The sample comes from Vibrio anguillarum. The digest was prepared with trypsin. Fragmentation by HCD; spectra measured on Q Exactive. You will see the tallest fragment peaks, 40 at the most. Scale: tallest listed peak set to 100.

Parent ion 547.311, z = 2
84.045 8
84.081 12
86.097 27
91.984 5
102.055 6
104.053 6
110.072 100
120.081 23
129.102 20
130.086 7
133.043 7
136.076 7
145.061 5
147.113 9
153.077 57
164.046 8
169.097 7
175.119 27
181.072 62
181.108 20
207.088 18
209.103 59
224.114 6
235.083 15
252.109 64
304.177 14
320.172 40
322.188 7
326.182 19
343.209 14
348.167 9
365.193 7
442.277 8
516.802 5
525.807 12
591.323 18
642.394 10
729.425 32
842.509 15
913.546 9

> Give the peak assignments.
imm. L/I = 86.097; imm. H = 110.072; a1 = 153.077; int. PA = 169.097; y1 = 175.119; b1 = 181.072; a2 = 224.114; b2 = 252.109; y3-NH3 = 326.182; y3 = 343.209; b3 = 365.193; y4 = 442.277; y6 = 642.394; y7 = 729.425; y8 = 842.509; y9 = 913.546

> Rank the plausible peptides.
* (+43.01)-HAISTVVPAR (prob. 85%)
* something unlisted (prob. 15%)

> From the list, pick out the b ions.
b1, b2 and b3.

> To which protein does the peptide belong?
RNA-binding protein Hfq (hfq, B1P7H1), residues 57 to 66.